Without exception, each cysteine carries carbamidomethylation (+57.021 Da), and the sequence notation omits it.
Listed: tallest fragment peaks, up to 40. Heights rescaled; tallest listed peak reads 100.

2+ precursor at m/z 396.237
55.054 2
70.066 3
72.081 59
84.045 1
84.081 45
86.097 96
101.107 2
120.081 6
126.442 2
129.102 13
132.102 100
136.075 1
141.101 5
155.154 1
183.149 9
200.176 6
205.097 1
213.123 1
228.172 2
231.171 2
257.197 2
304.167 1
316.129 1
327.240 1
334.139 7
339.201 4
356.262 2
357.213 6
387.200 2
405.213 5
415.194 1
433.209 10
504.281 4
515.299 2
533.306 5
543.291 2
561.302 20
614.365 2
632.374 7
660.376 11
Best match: KVEFGVL
Match confidence: highly likely
Molecular formula: C38H62N8O10
Bonds covered: 5 of 6
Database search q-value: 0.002
Species: Sordaria macrospora
Neutral mass: 790.459 Da
Explained peaks: 132.102 y1, 231.171 y2, 228.172 b2, 357.213 b3, 504.281 b4, 561.302 b5, 660.376 b6, 339.201 b3-H2O, 543.291 b5-H2O, 101.107 a1, 200.176 a2, 533.306 a5, 632.374 a6, 205.097 int. FG, 304.167 int. FGV, 316.129 int. EFG-H2O, 334.139 int. EFG, 433.209 int. VEFG, 72.081 immonium V, 84.045 immonium E-H2O, 84.081 immonium K-NH3, 86.097 immonium L/I, 120.081 immonium F

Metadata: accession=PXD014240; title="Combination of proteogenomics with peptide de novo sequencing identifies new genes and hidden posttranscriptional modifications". The sample originates from Sordaria macrospora. Conditions of this sample: strain: R19027 (wild type); genotype: wild type; genome: PRJNA391581; material: mycelium; time: 7 days; medium: BMM liquid medium; method: trypsin digestion, pH 8. The digest was prepared with trypsin.